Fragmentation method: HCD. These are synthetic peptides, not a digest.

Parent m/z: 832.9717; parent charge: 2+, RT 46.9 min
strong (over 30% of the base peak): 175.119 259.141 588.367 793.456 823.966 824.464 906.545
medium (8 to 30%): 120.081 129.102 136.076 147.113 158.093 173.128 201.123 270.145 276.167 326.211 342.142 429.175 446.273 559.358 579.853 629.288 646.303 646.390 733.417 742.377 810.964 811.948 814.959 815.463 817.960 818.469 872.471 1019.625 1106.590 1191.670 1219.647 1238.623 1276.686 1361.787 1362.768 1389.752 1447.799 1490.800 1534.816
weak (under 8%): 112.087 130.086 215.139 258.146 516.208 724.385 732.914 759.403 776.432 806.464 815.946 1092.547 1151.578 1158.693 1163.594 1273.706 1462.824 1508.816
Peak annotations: imm. R-NH3 = 112.09, imm. F = 120.08, y1-NH3 = 158.09, a2 = 173.13, y1 = 175.12, b2 = 201.12, IT internal = 215.14, SLG internal = 258.15, y2-NH3 = 259.14, b3-H2O = 270.15, y2 = 276.17, y4 = 446.27, y5 = 559.36, y10-NH3²⁺ = 579.85, y10²⁺ = 588.37, b6-NH3 = 629.29, y6 = 646.39, y13²⁺ = 732.91, b7-NH3 = 742.38, b7 = 759.40, y14²⁺ = 776.43, y7 = 793.46, precursor-H2O²⁺ = 823.97, precursor-NH3²⁺ = 824.46, b8 = 872.47, y8 = 906.55, y9 = 1019.63, b10 = 1106.59, y10-NH3 = 1158.69, y11-NH3 = 1273.71, b12 = 1276.69, a13 = 1361.79, b13 = 1389.75, y13-NH3 = 1447.80, a14 = 1462.82, b14 = 1490.80, y14-NH3 = 1534.82
Interpretation: ISSSDRILFSLGITR - very high
Mods: none
Chemical formula: C73H125N21O23
Calculated monoisotopic mass: 1663.9257 Da
Error: +1.9 ppm
Cleavages seen: 12 of 14